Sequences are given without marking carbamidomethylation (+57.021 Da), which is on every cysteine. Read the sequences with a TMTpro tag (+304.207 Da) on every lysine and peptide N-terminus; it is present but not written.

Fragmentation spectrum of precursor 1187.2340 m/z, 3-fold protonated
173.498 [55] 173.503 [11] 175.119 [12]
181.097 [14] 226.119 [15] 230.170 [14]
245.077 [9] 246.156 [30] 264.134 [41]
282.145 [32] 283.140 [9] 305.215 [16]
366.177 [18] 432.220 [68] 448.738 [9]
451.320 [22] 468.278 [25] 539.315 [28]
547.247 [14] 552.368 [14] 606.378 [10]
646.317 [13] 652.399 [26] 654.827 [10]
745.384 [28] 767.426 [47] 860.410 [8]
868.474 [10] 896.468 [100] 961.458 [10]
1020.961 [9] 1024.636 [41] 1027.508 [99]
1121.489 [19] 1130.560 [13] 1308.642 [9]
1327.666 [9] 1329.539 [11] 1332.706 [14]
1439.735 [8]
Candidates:
  YALDEMPTTLPQGTINM[+15.9949]NQCTDVVDGEAR, probability 90%
Modifications: oxidation on M17
Formula: C142[13C]7H240N38[15N]2O54S3
Monoisotopic mass: 3558.6601 Da
Precursor error: +5.6 ppm
Intensity explained: 64%
Backbone bonds with an ion: 16 of 28
Protein match: Myosin phosphatase Rho-interacting protein (Mprip, Q9ERE6)
Location: 84-112
Organism: Rattus norvegicus
Observed mass: 3558.680 Da
Residues the ladder does not order: P7-L10, P11-Q19, G26-E27
What each peak is: 175.119 y1, 246.156 y2, 432.220 y4, 547.247 y5, 646.317 y6, 745.384 y7, 860.410 y8, 961.458 y9, 1121.489 y10, 468.278 b1, 539.315 b2, 652.399 b3, 767.426 b4, 896.468 b5, 1027.508 b6, 1439.735 b10, 1308.642 b9-H2O, 868.474 a5, 226.119 int. PQ, 245.077 int. DE, 283.140 int. PQG, 305.215 intact tag

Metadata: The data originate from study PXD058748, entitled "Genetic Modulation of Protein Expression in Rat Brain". The sample was sourced from Rattus norvegicus. The sample: material: whole brain. Cleavage enzyme: trypsin. The peptide ions were fragmented by HCD; the mass spectrometer was Orbitrap Fusion.